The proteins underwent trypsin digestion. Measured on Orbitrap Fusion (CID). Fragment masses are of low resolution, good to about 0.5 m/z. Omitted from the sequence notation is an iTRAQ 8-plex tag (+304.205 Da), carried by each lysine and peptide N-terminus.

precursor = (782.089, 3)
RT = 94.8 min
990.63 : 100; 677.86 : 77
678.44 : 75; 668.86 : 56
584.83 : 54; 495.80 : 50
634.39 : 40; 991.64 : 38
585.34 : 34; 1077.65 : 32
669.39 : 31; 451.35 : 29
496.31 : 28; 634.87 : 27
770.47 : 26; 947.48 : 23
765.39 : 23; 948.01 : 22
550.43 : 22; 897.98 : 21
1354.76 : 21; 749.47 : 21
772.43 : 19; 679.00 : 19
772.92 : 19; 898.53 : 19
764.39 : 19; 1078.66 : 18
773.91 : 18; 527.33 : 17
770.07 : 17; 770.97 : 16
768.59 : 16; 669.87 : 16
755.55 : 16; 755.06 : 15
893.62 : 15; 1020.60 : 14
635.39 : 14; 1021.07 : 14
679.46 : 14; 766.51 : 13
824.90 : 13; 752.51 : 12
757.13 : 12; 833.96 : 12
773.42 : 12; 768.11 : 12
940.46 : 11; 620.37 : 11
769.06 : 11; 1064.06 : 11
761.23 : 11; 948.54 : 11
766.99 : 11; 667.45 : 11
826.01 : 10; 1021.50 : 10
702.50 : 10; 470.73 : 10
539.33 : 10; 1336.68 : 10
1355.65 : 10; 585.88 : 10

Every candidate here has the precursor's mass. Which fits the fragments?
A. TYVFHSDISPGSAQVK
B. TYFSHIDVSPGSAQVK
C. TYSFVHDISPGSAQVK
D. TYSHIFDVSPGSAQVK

B, namely TYFSHIDVSPGSAQVK.

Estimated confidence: 99%
Peak assignments: 451.35 -> y1, 470.73 -> b5++, 495.80 -> y7++, 527.33 -> b6++, 539.33 -> y8++, 550.43 -> y2, 584.83 -> b7++, 634.39 -> b8++, 668.86 -> b9-H2O++, 677.86 -> b9++, 678.44 -> y3, 749.47 -> y4, 755.06 -> b11++, 824.90 -> b13-H2O++, 833.96 -> b13++, 893.62 -> y6, 897.98 -> b14++, 940.46 -> b5, 947.48 -> b15++, 990.63 -> y7, 991.64 -> y7 isotope, 1077.65 -> y8, 1078.66 -> y8 isotope, 1336.68 -> b9-H2O, 1354.76 -> b9, 1355.65 -> b9 isotope